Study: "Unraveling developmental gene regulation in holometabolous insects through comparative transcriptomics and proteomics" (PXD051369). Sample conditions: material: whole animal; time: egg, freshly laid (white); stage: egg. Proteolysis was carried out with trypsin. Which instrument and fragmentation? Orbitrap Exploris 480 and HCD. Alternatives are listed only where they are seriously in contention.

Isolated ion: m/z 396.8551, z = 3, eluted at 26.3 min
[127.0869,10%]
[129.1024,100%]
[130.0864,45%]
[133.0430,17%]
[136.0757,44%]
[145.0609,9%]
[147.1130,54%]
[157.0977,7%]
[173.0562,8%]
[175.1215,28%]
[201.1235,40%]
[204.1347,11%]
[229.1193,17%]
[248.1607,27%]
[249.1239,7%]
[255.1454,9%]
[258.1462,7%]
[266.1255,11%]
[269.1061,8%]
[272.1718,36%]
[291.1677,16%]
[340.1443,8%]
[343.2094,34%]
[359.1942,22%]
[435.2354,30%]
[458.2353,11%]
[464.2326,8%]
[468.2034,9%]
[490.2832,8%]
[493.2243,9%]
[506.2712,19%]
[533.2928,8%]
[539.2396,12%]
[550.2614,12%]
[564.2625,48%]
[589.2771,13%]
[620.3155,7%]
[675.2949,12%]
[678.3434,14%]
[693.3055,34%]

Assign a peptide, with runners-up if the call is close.
AMHQAC[+57.0215]IETK - 0.99

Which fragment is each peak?
129.1024 [y1-H2O], 130.0864 [y1-NH3], 133.0430 [imm C(cam)], 147.1130 [y1], 248.1607 [y2], 340.1443 [b3], 359.1942 [y3-H2O], 468.2034 [b4], 490.2832 [y4], 539.2396 [b5]

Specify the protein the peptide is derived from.
Ku domain-containing protein (A0A8R2AGD4), residues 360 to 369.

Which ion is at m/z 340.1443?
Peak at m/z 340.1443, assigned b3: the first 3 residues (AMH), charge 1+.

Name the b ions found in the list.
b3, b4 and b5.